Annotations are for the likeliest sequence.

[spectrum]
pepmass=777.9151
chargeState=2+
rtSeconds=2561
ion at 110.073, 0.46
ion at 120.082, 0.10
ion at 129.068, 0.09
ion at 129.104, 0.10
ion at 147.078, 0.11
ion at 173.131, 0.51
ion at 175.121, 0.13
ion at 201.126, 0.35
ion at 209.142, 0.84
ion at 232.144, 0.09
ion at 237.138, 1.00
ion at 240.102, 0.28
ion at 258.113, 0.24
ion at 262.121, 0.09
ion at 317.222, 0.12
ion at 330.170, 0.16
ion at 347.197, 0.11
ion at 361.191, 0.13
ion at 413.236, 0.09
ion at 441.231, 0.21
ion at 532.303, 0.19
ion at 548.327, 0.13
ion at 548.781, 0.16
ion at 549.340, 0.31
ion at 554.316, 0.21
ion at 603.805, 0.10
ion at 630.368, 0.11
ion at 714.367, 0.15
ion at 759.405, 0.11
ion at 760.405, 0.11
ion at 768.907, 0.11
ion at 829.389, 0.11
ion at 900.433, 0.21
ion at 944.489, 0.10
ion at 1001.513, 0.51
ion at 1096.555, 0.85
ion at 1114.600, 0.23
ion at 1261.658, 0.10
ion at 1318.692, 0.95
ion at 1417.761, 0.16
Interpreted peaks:
immonium H 110.07
immonium F 120.08
y1 175.12
a2 209.14
y2 232.14
b2 237.14
internal QE-H2O 240.10
internal QE 258.11
a4 413.24
b4 441.23
b5 554.32
y6 630.37
y7 759.41
p-H2O(2+) 768.91
y9 944.49
y10 1001.51
y11 1114.60
y13 1318.69
y14 1417.76
Matches:
* HVGFIGGQEGEVIGR: confident
Modifications: none | Formula: C68H107N21O21 | Theoretical neutral mass: 1553.7950 Da | Backbone bonds with an ion: 9 of 14 | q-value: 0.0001 | Source protein: BMP family protein (RAK27_09345, A0AAW9JQV6) | Precursor neutral mass: 1553.816 Da | Residues whose order the peaks leave open: G3-F4, G7-Q8, G10-I13

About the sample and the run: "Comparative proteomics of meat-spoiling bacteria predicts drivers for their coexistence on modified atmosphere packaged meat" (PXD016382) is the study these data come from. Conditions of this sample: material: bacterial cells; medium: meat simulation medium; time: exponential growth phase. Digestion enzyme: trypsin. Instrument = Q Exactive HF-X; fragmentation = HCD.